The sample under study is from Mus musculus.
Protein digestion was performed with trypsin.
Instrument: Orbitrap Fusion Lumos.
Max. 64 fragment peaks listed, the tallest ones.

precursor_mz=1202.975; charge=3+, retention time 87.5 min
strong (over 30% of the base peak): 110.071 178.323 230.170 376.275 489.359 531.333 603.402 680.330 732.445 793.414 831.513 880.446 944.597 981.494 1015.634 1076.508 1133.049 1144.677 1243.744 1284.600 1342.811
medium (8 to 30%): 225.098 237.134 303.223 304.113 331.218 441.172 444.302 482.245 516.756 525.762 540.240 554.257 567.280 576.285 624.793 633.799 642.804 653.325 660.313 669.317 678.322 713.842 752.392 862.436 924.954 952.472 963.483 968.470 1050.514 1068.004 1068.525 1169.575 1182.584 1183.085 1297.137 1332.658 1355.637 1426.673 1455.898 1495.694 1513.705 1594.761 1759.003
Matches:
* (+229.16)-TLSC(+45.99)LSTSTDAASVVHSTDLVVEAIVENLK(+229.16), firm, 99%
Modifications: a TMT 6/10/11-plex tag on the N-terminus, methylthio (MMTS) blocking on C4 and a TMT 6/10/11-plex tag on K30 | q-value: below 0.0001 | Protein: Hydroxyacyl-coenzyme A dehydrogenase, mitochondrial (Hadh, Q61425) | Location: 96-125 | Taxon: Mus musculus
Identified fragments: 110.071 imm(H), 225.098 internal HS, 230.170 whole tag, 237.134 internal VH, 303.223 a1, 304.113 internal STD, 331.218 b1, 376.275 y1, 441.172 internal HSTD, 444.302 b2, 489.359 y2, 531.333 b3, 603.402 y3, 680.330 b4, 732.445 y4, 793.414 b5, 831.513 y5, 862.436 b6-H2O, 880.446 b6, 924.954 b16++, 944.597 y6, 963.483 b7-H2O, 968.470 b17++, 981.494 b7, 1015.634 y7, 1050.514 b8-H2O, 1068.525 b8, 1076.508 b19++, 1133.049 b20++, 1144.677 y8, 1169.575 b9, 1182.584 b21++, 1183.085 b21++ iso1, 1243.744 y9, 1284.600 b10, 1342.811 y10, 1355.637 b11, 1426.673 b12, 1455.898 y11, 1495.694 b13-H2O, 1513.705 b13, 1594.761 b14-H2O, 1759.003 y14